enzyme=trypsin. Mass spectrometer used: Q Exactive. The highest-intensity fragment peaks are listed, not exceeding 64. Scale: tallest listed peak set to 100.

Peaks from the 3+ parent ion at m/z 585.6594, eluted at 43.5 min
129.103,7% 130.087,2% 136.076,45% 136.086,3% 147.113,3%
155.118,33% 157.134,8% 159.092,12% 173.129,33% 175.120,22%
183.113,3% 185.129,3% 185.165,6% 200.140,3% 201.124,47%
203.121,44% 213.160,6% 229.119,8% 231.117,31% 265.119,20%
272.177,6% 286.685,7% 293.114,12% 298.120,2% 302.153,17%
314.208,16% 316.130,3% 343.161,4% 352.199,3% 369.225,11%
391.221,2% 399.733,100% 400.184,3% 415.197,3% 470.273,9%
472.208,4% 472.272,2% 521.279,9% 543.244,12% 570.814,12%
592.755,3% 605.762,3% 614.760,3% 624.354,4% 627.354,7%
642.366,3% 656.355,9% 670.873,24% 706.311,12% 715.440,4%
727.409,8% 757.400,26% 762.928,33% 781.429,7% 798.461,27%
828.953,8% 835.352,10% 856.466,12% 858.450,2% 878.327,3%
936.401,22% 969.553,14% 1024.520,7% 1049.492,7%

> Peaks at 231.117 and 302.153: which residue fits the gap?
Here the gap is 71.036, a match for alanine (A) with its residue mass of 71.037.

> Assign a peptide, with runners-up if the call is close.
VMALSLVGADPEQLRR 99%

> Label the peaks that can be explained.
157.13  internal AL-CO
173.13  internal LS-CO
175.12  y1
183.11  internal LS-H2O
185.13  internal AL
185.17  internal LV-CO
201.12  internal LS
203.12  a2
213.16  internal LV
231.12  b2
286.69  y4 2+
302.15  b3
314.21  internal LSL
343.16  internal VGAD
391.22  y6-NH3 2+
399.73  y6 2+
521.28  y9 2+
570.81  y10 2+
627.35  y11 2+
670.87  y12 2+
727.41  y13 2+
762.93  y14 2+
781.43  y6-NH3
798.46  y6
1024.52  y9-NH3